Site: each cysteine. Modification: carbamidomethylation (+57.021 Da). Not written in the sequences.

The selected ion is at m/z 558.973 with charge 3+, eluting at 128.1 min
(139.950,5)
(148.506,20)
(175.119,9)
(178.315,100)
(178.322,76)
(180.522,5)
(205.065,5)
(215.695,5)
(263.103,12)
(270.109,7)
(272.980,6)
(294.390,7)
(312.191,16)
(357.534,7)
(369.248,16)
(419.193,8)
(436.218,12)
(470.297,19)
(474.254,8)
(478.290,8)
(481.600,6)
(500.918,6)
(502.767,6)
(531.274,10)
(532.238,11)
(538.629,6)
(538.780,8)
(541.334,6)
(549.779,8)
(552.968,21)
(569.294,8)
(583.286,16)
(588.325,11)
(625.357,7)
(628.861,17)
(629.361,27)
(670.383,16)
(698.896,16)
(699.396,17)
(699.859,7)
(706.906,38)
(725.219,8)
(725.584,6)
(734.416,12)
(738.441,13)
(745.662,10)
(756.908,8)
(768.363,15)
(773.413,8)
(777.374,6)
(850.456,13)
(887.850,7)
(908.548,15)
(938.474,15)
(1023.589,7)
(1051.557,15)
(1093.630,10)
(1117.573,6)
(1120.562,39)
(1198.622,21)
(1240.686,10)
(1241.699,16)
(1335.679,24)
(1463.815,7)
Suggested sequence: FDGVFANAVLFHIPK, near certain, 99%
Theoretical neutral mass: 1673.8930 Da | Explained intensity: 39% | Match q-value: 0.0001 | Neutral mass: 1673.897 Da | Order not shown by the fragments: F1-D2, A6-N7, A8-V9, I13-P14
Interpreted peaks: 628.861 (y11++); 706.906 (y13++); 478.290 (z4); 625.357 (z5); 738.441 (z6); 908.548 (z8); 1093.630 (z10); 1240.686 (z11); 670.383 (z12++); 698.896 (z13++); 263.103 (b2); 419.193 (b4); 436.218 (c4); 583.286 (c5); 768.363 (c7); 938.474 (c9); 1051.557 (c10); 1198.622 (c11); 1335.679 (c12); 773.413 (c14++); 1241.699 (z11+H); 552.968 (prec-H2O+++); 699.396 (z13++ iso1)

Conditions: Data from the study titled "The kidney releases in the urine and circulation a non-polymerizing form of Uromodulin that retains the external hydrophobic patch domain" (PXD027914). Conditions of this sample: organism: Homo sapiens; method: Orbitrap Fusion Lumos, trypsin digest, EThcD. The protein sample was treated with trypsin for digestion. Which fragmentation method? EThcD.